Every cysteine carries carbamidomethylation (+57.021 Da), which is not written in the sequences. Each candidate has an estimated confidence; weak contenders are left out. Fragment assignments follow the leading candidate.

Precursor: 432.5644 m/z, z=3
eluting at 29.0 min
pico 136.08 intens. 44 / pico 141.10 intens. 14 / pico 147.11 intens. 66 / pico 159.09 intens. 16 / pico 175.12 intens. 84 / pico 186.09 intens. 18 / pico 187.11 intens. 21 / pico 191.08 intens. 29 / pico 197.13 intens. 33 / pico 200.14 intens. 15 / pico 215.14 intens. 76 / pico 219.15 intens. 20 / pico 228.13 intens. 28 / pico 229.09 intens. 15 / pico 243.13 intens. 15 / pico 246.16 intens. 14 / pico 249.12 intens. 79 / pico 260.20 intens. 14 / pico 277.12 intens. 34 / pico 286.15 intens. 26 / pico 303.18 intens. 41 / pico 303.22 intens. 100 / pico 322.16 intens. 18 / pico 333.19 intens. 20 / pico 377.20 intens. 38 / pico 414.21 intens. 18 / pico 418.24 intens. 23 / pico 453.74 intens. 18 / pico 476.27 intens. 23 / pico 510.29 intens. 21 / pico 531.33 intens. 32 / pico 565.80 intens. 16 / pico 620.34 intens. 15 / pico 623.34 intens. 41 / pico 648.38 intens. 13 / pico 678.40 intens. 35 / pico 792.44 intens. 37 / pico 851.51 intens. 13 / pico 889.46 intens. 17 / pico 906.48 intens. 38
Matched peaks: [(175.12, "y(1) +R"), (303.22, "y(2) +K"), (418.24, "y(3) +D"), (531.33, "y(4) +I"), (678.40, "y(5) +F"), (792.44, "y(6) +N"), (906.48, "y(7) +N"), (453.74, "y(7)++"), (510.29, "y(8)++ +I"), (277.12, "b(2) +FE"), (889.46, "y(7)-NH3"), (565.80, "y(9)-H2O++"), (249.12, "a(2)"), (200.14, "int(IN-CO)"), (215.14, "int(EI-CO)"), (228.13, "int(IN)"), (229.09, "int(NN)"), (243.13, "int(EI)")]
Sequence: FEINNFIDKR
P(correct): 99%
PTMs: none | Monoisotopic mass: 1294.6670 Da | Precursor mass error: +3.4 ppm | Cleavages seen: 8 of 9 | Measured neutral mass: 1294.671 Da | Order not fixed by the main ion series: F1-E2

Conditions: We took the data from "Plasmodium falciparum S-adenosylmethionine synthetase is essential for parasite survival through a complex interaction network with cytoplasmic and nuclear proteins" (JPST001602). Sample details: organism: Plasmodium falciparum; strain: NF54; extract: streptavidin pull-down of biotinylated proteins; method: nanoLC-MS/MS Orbitrap Exploris 480 DDA positive mode. Cleavage enzyme: trypsin. MS2 fragmentation method: HCD.